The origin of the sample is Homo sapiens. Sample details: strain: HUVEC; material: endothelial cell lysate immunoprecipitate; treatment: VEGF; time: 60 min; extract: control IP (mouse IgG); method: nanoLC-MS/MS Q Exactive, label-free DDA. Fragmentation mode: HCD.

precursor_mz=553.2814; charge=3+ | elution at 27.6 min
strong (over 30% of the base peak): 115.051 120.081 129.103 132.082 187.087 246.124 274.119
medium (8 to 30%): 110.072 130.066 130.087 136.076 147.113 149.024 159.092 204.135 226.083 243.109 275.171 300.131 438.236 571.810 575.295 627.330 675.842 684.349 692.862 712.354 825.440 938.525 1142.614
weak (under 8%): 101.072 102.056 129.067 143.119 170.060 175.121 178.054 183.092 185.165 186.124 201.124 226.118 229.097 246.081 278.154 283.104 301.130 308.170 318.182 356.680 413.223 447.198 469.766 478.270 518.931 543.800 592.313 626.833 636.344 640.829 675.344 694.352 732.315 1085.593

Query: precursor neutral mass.
A neutral mass of 1656.822 Da follows from (m/z − 1.00728) × 3.

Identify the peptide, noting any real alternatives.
{"SWNQGFIIHHYAGK": "99%"}

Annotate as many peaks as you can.
* 101.07 = Q immonium
* 110.07 = H immonium
* 120.08 = F immonium
* 129.07 = int(AG)
* 129.10 = y1-H2O
* 130.09 = y1-NH3
* 136.08 = Y immonium
* 147.11 = y1
* 159.09 = W immonium
* 186.12 = y2-H2O
* 204.14 = y2
* 243.11 = int(NQ)
* 246.12 = a2
* 274.12 = b2
* 275.17 = y3
* 300.13 = int(NQG)
* 301.13 = int(WN)
* 318.18 = int(GFI)
* 356.68 = y6^2
* 413.22 = y7^2
* 438.24 = y4
* 447.20 = int(NQGF)
* 469.77 = y8^2
* 571.81 = y10^2
* 575.30 = y5
* 627.33 = y11-NH3^2
* 684.35 = y12-NH3^2
* 692.86 = y12^2
* 712.35 = y6
* 825.44 = y7
* 938.53 = y8
* 1085.59 = y9
* 1142.61 = y10

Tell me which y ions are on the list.
y1, y2, y3, y4, y5, y6, y7, y8, y9, y10 and y12.